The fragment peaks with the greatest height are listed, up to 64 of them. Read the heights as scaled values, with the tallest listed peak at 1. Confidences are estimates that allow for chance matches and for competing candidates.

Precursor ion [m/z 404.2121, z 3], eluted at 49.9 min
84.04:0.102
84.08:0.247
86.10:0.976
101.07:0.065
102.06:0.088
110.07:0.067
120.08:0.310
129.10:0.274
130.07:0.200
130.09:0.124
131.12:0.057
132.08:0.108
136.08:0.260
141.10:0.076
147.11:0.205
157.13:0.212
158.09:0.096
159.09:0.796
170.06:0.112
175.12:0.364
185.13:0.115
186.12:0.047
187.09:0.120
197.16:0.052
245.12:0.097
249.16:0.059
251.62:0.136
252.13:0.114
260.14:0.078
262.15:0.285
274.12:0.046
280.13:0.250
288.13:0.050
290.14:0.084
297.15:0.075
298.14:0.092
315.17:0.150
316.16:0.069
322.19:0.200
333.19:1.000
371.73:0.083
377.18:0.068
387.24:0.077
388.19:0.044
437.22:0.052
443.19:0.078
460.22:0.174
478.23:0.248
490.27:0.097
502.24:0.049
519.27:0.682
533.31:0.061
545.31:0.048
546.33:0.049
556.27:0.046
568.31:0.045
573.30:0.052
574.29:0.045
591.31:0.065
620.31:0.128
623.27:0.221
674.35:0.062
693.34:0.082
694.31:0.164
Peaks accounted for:
* 84.04 = imm. E-H2O
* 86.10 = imm. L/I
* 102.06 = a1
* 136.08 = imm. Y
* 158.09 = y1-NH3
* 159.09 = imm. W
* 175.12 = y1
* 245.12 = y2-NH3
* 251.62 = y4-NH3++
* 260.14 = y4++
* 262.15 = y2
* 288.13 = internal-TW
* 297.15 = b2-H2O
* 298.14 = b2-NH3
* 315.17 = b2
* 316.16 = y3-NH3
* 333.19 = y3
* 460.22 = b3-H2O
* 478.23 = b3
* 502.24 = y4-NH3
* 519.27 = y4
* 573.30 = b4-H2O
* 574.29 = b4-NH3
* 591.31 = b4
* 620.31 = y5
* 674.35 = b5-H2O
Candidate: EK[+57.0215]YLTWASR (very weak, 35%) or [+57.0215]-EKYLTWASR (very weak, 30%) or E[+57.0215]KYLTWASR (very weak, 10%)
The peaks do not settle the modification site.

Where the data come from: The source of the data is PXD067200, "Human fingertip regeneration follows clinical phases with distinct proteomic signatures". Sample organism: Homo sapiens. Proteolysis: trypsin. Mass spectrometer: Q Exactive HF.